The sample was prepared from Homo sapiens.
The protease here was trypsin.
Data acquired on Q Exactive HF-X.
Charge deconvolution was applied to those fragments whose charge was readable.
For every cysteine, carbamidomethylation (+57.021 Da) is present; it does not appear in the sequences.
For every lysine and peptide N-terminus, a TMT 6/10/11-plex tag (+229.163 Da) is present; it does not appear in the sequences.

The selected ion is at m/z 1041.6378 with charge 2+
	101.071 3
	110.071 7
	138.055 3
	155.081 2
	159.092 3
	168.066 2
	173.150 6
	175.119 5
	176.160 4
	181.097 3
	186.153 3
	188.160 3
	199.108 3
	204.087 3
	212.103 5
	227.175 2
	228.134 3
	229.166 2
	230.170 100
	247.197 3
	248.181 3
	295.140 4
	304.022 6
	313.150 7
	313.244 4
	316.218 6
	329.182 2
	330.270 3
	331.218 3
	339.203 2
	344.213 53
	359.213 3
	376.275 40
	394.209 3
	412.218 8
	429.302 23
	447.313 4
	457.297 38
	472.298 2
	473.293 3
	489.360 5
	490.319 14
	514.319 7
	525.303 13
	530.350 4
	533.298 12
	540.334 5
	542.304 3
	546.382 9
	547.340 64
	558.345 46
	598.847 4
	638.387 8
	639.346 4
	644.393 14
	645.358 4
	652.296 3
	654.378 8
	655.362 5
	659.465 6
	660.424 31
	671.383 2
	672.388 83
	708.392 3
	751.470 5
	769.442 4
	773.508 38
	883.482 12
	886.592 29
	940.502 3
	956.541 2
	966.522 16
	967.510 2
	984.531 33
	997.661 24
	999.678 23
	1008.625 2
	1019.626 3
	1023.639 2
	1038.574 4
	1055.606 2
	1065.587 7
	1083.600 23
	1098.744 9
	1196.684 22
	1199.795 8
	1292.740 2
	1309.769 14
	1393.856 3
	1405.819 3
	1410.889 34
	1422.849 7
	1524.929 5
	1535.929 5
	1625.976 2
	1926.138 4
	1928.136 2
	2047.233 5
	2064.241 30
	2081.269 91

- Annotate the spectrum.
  {"y1": 376.275, "y2": 490.319, "y3": 547.340, "y4": 660.424, "y5": 773.508, "y6": 886.592, "y7": 999.678, "y8": 1098.744, "y9": 1199.795, "y11": 1410.889, "y12": 1524.929, "y13": 1625.976, "b1": 344.213, "b2": 457.297, "b3": 558.345, "b4": 672.388, "b5": 769.442, "b6": 883.482, "b7": 984.531, "b8": 1083.600, "b9": 1196.684, "b10": 1309.769, "b11": 1422.849, "b12": 1535.929, "y2-NH3": 473.293, "y11-NH3": 1393.856, "b3-H2O": 540.334, "b4-H2O": 654.378, "b4-NH3": 655.362, "b7-H2O": 966.522, "b7-NH3": 967.510, "b8-H2O": 1065.587, "b10-NH3": 1292.740, "b11-NH3": 1405.819, "a1": 316.218, "a2": 429.302, "a3": 530.350, "a4": 644.393, "a7": 956.541, "a8": 1055.606, "internal NP": 212.103, "internal II": 227.175, "internal TNP-H2O": 295.140, "internal TNP": 313.150, "internal LTN": 329.182, "internal PNTV": 412.218, "internal PNTVI": 525.303, "internal PNTVII": 638.387, "tag ion": 230.170}

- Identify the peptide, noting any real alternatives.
  NLTNPNTVIILIGNK
Estimated probability: 99%

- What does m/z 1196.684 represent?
  The peak at m/z 1196.684 is the ion b9, which here means the first 9 residues (NLTNPNTVI), charge 1+.

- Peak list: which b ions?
  b1, b2, b3, b4, b5, b6, b7, b8, b9, b10, b11 and b12.

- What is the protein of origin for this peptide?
  Ras-related protein Rab-14 (RAB14, P61106), residues 111 to 125.